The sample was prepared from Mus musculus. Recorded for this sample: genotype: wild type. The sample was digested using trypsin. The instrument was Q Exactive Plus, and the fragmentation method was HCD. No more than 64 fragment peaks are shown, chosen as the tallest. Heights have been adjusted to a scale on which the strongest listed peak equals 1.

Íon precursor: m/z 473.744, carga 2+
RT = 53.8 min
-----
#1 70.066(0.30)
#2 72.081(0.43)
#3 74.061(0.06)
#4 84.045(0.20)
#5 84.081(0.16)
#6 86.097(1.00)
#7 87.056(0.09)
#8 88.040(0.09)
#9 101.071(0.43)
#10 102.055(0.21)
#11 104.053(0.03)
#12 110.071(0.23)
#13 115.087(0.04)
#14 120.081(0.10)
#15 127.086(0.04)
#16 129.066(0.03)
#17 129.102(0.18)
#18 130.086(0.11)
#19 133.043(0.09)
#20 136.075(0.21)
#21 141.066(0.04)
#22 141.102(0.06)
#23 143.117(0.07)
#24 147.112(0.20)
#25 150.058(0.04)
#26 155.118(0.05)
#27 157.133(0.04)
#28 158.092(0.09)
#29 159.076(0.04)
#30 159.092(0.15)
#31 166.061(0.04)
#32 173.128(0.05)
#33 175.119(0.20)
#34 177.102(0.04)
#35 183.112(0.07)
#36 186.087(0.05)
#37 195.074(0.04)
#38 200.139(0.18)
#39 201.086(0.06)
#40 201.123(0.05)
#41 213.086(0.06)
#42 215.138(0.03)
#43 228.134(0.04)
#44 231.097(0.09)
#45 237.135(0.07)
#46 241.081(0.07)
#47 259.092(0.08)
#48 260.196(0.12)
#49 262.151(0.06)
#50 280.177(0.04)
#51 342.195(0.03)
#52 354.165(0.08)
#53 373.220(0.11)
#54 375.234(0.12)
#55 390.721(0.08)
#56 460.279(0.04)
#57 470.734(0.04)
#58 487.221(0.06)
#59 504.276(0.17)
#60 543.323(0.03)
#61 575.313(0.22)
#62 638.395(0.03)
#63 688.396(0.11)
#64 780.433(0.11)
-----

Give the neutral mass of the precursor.
945.473 Da, found by subtracting 1.00728 from the m/z and multiplying the difference by 2.

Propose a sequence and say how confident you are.
EELAELSR
Certainty: 99%

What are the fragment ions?
* 84.05 = immonium E-H2O
* 86.10 = immonium L/I
* 102.06 = a(1)
* 158.09 = y(1)-NH3
* 175.12 = y(1)
* 231.10 = a(2)
* 241.08 = b(2)-H2O
* 259.09 = b(2)
* 262.15 = y(2)
* 354.17 = b(3)-H2O
* 375.23 = y(3)
* 504.28 = y(4)
* 575.31 = y(5)
* 688.40 = y(6)

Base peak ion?
The m/z 86.097 peak is immonium L/I, meaning the immonium ion of leucine or isoleucine.

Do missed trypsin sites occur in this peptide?
No missed cleavages.

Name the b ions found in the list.
b2.